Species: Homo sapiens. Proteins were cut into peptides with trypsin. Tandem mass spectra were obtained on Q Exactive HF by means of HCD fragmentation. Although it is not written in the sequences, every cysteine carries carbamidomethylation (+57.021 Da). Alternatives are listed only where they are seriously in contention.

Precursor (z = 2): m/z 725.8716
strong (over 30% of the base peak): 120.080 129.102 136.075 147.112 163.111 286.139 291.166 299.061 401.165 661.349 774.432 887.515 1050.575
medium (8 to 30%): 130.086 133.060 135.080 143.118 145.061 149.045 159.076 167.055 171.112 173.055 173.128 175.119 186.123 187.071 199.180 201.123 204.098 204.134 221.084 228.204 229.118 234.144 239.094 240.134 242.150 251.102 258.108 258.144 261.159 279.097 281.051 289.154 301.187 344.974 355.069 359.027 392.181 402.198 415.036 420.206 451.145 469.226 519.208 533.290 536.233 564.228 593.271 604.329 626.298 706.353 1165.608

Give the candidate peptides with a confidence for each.
DGLDYILGALESGK (high, 99%)

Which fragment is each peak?
mz,ion
129.102,y1-H2O
130.086,y1-NH3
136.075,imm Y
143.118,internal GL-CO
145.061,a2
147.112,y1
171.112,internal GL
173.055,b2
186.123,y2-H2O
201.123,internal LD-CO
204.134,y2
229.118,internal LD
242.150,internal LGA
251.102,internal DY-CO
258.144,a3
279.097,internal DY
286.139,b3
291.166,y3
392.181,internal LDY
401.165,b4
402.198,y4-H2O
420.206,y4
533.290,y5
536.233,a5
564.228,b5
604.329,y6
661.349,y7
774.432,y8
887.515,y9
1050.575,y10
1165.608,y11